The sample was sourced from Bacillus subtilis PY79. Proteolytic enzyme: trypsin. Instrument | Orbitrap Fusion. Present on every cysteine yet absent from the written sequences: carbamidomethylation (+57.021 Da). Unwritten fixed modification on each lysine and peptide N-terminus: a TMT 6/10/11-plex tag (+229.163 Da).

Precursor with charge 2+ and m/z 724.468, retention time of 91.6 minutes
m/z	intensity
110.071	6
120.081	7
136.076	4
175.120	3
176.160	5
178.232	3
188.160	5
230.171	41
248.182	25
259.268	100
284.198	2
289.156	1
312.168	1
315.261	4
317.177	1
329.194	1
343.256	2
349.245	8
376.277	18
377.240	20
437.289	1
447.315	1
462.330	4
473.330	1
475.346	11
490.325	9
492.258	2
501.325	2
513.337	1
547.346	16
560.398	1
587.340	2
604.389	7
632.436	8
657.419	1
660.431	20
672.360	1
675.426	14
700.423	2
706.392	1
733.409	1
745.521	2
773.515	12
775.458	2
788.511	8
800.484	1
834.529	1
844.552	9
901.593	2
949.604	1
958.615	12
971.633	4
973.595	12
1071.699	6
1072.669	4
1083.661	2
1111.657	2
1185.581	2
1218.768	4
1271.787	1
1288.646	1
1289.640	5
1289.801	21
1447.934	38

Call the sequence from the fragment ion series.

For the precursor at m/z 724.468 in charge state 2+, the neutral mass is 1446.921 Da.

Series: y; read from: C-terminus; start: water plus a proton (19.018):
y1 376.277: +357.259 = K(+229.16)
y2 475.346: +99.069 = V
y3 604.389: +129.043 = E
y4 675.426: +71.037 = A
y5 788.511: +113.085 = L/I
y6 901.593: +113.082 = L/I
y7 958.615: +57.022 = G
y8 1071.699: +113.084 = L/I
What remains between the final y ion and the whole peptide (MH+)? 376.23 = F with the terminal +229.16

Take a proton (1.007) as the start and read the b series from the N-terminus:
b1 377.240: +376.233 = F with the terminal +229.16
b2 490.325: +113.085 = L/I
b3 547.346: +57.021 = G
b4 660.431: +113.085 = L/I
b5 773.515: +113.084 = L/I
b6 844.552: +71.037 = A
b7 973.595: +129.043 = E
b8 1072.669: +99.074 = V
The last b ion falls 357.25 short of MH+ minus water, which corresponds to K(+229.16)

The match is FIGLIAEVK (calculated mass 1446.922 Da). Caveat: nothing in these steps tells L from I.

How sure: 99%
Fragment ions:
120.081  Imm-F
230.171  tag ion
284.198  internal IGL
349.245  a1+
376.277  y1+
377.240  b1+
462.330  a2+
475.346  y2+
490.325  b2+
547.346  b3+
604.389  y3+
632.436  a4+
657.419  y4-H2O+
660.431  b4+
675.426  y4+
745.521  a5+
773.515  b5+
788.511  y5+
844.552  b6+
901.593  y6+
958.615  y7+
973.595  b7+
1071.699  y8+
1072.669  b8+
1447.934  p+